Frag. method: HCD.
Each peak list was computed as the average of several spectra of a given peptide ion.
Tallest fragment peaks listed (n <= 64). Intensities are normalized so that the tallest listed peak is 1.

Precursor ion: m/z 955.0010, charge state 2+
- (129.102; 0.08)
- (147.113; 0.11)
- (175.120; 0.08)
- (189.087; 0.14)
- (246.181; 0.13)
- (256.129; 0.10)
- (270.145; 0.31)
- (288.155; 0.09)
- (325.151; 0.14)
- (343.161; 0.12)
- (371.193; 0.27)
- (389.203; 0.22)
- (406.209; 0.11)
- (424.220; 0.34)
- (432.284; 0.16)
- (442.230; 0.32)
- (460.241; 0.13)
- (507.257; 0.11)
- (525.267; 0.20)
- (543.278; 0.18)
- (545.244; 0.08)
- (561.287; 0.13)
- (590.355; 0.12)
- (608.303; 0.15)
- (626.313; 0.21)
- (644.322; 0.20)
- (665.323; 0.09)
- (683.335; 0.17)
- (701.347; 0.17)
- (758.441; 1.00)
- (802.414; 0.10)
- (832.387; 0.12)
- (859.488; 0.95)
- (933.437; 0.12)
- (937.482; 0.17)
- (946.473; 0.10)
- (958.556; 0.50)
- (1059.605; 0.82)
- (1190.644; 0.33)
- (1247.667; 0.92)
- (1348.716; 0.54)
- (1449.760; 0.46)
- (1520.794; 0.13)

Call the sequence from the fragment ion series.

The neutral mass is 1907.987 Da for the 2+ precursor at m/z 955.0010.

y ions: C-terminus first, starting mass water plus a proton (19.018):
y1 147.113: +128.095 = K
y2 246.181: +99.068 = V
y4 432.284: +186.103 = possibly S + V
y6 590.355: +158.071 = possibly A + S, or G + T
y8 758.441: +168.086 = possibly A + P
y9 859.488: +101.047 = T
y10 958.556: +99.068 = V
y11 1059.605: +101.049 = T
y12 1190.644: +131.039 = M
y13 1247.667: +57.023 = G
y14 1348.716: +101.049 = T
y15 1449.760: +101.044 = T
y16 1520.794: +71.034 = A
MH+ exceeds the last y ion by 388.20, corresponding to residues left unassigned

In the b series, reading runs from the N-terminus and begins at a proton (1.007):
b2 189.087: +188.080 = possibly G + M, or S + T
b3 288.155: +99.068 = V
b4 389.203: +101.048 = T
b5 460.241: +71.038 = A
b6 561.287: +101.046 = T

Putting the steps together: [188.080 Da]VTATTGMTVT[168.086 Da][158.071 Da][186.103 Da]VK. This is not a full sequence.

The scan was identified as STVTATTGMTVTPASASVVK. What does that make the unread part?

The gap of 188.080 is ST, calculated 188.080.
The gap of 168.086 is PA, calculated 168.090.
The gap of 158.071 is SA, calculated 158.069.
The gap of 186.103 is SV, calculated 186.100.
The whole peptide comes to 1907.987 Da, against 1907.987 measured.

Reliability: firm, 99%
Explained peaks: 758.44 [y8]; 859.49 [y9]; 1247.67 [y13]; 1059.61 [y11]; 1348.72 [y14]; 958.56 [y10]; 1449.76 [y15]; 1190.64 [y12]; 442.23 [b5-H2O]; 270.15 [b3-H2O]; 371.19 [b4-H2O]; 389.20 [b4]; 644.32 [b7-H2O]; 543.28 [b6-H2O]; 701.35 [b8-H2O]; 432.28 [y4]; 189.09 [b2]; 1520.79 [y16]; 246.18 [y2]; 460.24 [b5]; 561.29 [b6]; 590.36 [y6]; 933.44 [b10-H2O]; 832.39 [b9-H2O]; 147.11 [y1]; 256.13 [internal-PAS]; 802.41 [y17-H2O 2+]; 288.16 [b3]; 129.10 [y1-H2O]